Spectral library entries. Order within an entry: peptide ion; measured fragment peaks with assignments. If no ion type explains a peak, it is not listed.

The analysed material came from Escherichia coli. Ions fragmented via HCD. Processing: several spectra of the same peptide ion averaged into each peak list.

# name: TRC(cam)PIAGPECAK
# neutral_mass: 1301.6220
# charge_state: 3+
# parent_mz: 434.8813
102.0552, 6 [immonium E]
112.0872, 3 [immonium R-NH3]
129.1024, 35 [y1-H2O]
130.0863, 11 [y1-NH3]
133.0431, 8 [immonium C(cam)]
147.1128, 15 [y1]
209.5971, 9 [b3 2+]
218.1499, 6 [y2]
241.1296, 25 [b2-NH3]
258.1560, 36 [b2]
274.1309, 8 [y5 2+]
284.1241, 6 [GPE internal]
321.1588, 22 [y3]
330.1119, 18 [PEC internal]
387.1333, 3 [GPEC internal]
390.1917, 29 [a3]
401.1527, 5 [PECA internal]
418.1865, 100 [b3]
432.1913, 7 [y4-H2O]
450.2023, 7 [y4]
547.2547, 15 [y5]
600.3287, 18 [a5]
604.2760, 15 [y6]
628.3244, 7 [b5]
675.3124, 24 [y7]
//
Confidence: firm

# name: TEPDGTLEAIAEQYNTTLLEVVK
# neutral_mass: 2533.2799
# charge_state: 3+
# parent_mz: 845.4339
197.1289, 11 [TL-H2O internal]
199.1082, 13 [EP-CO internal]
201.1232, 15 [EV-CO internal]
203.1028, 100 [a2]
213.0871, 26 [b2-H2O]
215.1392, 40 [TL internal]
216.0982, 14 [NT internal]
227.1028, 17 [EP internal]
227.1756, 9 [LL internal]
229.1183, 11 [EV internal]
229.1549, 68 [y2-NH3]
230.1138, 30 [EQ-CO internal]
231.0974, 76 [b2]
240.0980, 25 [EQ-H2O internal]
243.1341, 24 [LE internal]
246.1814, 34 [y2]
254.1504, 13 [GTL-H2O internal]
258.1085, 19 [EQ internal]
270.1088, 17 [PDG internal]
272.1600, 10 [GTL internal]
278.1137, 14 [YN internal]
329.1457, 27 [AEQ internal]
344.1822, 36 [TLE internal]
345.2500, 30 [y3]
356.2182, 11 [LLE internal]
371.1553, 22 [PDGT internal]
474.2945, 40 [y4]
482.1876, 9 [b5-H2O]
484.2395, 23 [PDGTL internal]
587.3772, 43 [y5]
601.2451, 12 [b6]
645.3582, 17 [y11-H2O 2+]
696.3197, 17 [b7-H2O]
700.4609, 36 [y6]
714.3288, 20 [b7]
801.5097, 54 [y7]
825.3614, 13 [b8-H2O]
843.3765, 26 [b8]
896.4032, 27 [b9-H2O]
902.5600, 45 [y8]
914.4125, 43 [b9]
998.5828, 15 [y9-H2O]
999.5652, 12 [y9-NH3]
1009.4871, 20 [b10-H2O]
1016.5984, 84 [y9]
1027.4982, 21 [b10]
1098.5322, 16 [b11]
1161.6425, 15 [y10-H2O]
1162.6335, 20 [y10-NH3]
1179.6619, 70 [y10]
1290.6940, 18 [y11-NH3]
1307.7194, 25 [y11]
1419.7421, 11 [y12-NH3]
1436.7567, 21 [y12]
1490.7798, 15 [y13-NH3]
1507.8019, 26 [y13]
1508.7863, 23 [y13 isotope]
//
Confidence: firm